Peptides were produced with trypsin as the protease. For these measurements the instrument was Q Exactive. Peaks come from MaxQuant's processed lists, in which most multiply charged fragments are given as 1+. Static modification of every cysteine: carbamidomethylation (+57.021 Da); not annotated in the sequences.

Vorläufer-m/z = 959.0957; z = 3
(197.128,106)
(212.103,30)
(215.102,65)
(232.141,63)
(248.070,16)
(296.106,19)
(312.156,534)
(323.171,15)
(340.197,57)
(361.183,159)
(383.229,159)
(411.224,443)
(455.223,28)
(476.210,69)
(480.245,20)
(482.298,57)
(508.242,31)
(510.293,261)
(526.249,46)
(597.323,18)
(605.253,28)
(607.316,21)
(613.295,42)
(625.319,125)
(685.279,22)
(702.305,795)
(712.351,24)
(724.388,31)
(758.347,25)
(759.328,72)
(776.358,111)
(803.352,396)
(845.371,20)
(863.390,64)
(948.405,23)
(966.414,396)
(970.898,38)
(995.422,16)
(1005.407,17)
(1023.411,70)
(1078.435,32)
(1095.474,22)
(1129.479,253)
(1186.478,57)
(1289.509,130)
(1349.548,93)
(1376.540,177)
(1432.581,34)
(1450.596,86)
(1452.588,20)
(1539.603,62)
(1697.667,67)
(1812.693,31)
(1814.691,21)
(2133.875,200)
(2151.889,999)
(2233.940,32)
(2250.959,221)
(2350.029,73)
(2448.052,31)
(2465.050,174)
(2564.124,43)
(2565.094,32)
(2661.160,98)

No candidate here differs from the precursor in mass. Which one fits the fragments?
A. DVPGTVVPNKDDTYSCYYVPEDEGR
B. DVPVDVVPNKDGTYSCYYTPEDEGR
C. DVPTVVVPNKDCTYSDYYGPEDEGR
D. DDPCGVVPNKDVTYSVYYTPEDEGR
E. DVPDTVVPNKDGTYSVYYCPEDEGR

DVPVDVVPNKDGTYSCYYTPEDEGR, option B.

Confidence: 99%
Ion assignments: 2151.889 -> y18 | 702.305 -> y6 | 312.156 -> b3 | 411.224 -> b4 | 803.352 -> y7 | 966.414 -> y8 | 510.293 -> internal PVDVV | 1129.479 -> y9 | 2250.959 -> y19 | 2133.875 -> y18-H2O | 1376.540 -> y11 | 2465.050 -> y21 | 383.229 -> a4 | 361.183 -> y3 | 1289.509 -> y10 | 625.319 -> b6 | 197.128 -> internal VP | 2661.160 -> y23 | 2350.029 -> y20 | 476.210 -> y4 | 1697.667 -> y14 | 215.102 -> b2 | 232.141 -> y2 | 1539.603 -> y12 | 340.197 -> internal PNK | 526.249 -> b5 | 2564.124 -> y22 | 613.295 -> internal PNKDGT | 970.898 -> y16++ | 2233.940 -> y19-NH3 | 1812.693 -> y15 | 724.388 -> b7 | 508.242 -> b5-H2O | 212.103 -> internal PN | 605.253 -> y5 | 455.223 -> internal PNKD | 948.405 -> y8-H2O | 685.279 -> y6-NH3 | 597.323 -> a6 | 248.070 -> internal SC